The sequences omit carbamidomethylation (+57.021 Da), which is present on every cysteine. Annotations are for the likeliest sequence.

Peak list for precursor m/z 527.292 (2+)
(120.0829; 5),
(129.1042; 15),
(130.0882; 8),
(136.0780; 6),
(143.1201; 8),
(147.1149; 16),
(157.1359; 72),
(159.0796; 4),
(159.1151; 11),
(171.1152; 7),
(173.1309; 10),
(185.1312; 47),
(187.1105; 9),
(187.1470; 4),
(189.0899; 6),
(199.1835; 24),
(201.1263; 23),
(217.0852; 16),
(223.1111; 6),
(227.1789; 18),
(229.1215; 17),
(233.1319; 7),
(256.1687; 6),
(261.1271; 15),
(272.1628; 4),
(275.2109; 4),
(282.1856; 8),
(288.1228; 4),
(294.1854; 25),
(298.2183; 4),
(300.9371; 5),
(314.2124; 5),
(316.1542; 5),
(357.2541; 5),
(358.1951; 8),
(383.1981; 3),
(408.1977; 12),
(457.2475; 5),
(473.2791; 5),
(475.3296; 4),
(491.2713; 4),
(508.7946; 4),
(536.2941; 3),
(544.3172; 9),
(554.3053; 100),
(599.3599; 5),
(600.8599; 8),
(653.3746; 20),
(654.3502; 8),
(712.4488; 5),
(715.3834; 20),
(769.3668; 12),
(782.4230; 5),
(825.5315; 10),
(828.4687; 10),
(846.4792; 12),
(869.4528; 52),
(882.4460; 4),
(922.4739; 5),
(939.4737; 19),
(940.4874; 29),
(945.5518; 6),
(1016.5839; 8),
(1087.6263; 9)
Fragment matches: 147.1149 -> y1 +K; 294.1854 -> y2 +F; 457.2475 -> y3 +Y; 554.3053 -> y4 +P; 653.3746 -> y5 +V; 782.4230 -> y6 +E; 869.4528 -> y7 +S; 940.4874 -> y8 +A; 185.1312 -> b2 +LA; 272.1628 -> b3 +S; 129.1042 -> y1-H2O; 130.0882 -> y1-NH3; 536.2941 -> y4-H2O; 922.4739 -> y8-H2O; 383.1981 -> b4-H2O; 157.1359 -> a2; 159.0796 -> AS internal; 189.0899 -> SE-CO internal; 201.1263 -> EV-CO internal; 217.0852 -> SE internal; 229.1215 -> EV internal; 233.1319 -> PY-CO internal; 261.1271 -> PY internal; 288.1228 -> ASE internal; 316.1542 -> SEV internal; 408.1977 -> PYF internal; 120.0829 -> immonium F; 136.0780 -> immonium Y
Proposed sequence: LASEVPYFK, high, 99%
Modifications: none
Elemental formula: C51H76N10O14
Share of listed intensity explained: 64%
Backbone bonds with an ion: 8 of 8
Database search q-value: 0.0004
Measured neutral mass: 1052.569 Da
Looks chimeric with: IGIDYCLAK, 2+, precursor 526.78. Ions: 171.1152 -> b2; 491.2713 -> y4; 769.3668 -> y6; 882.4460 -> y7; 939.4737 -> y8

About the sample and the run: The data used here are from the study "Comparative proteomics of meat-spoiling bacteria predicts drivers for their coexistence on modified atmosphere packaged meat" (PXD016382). Sample conditions: material: bacterial cells; medium: meat simulation medium; time: exponential growth phase. Digestion was done with trypsin. Spectra were recorded on Q Exactive HF-X using HCD fragmentation.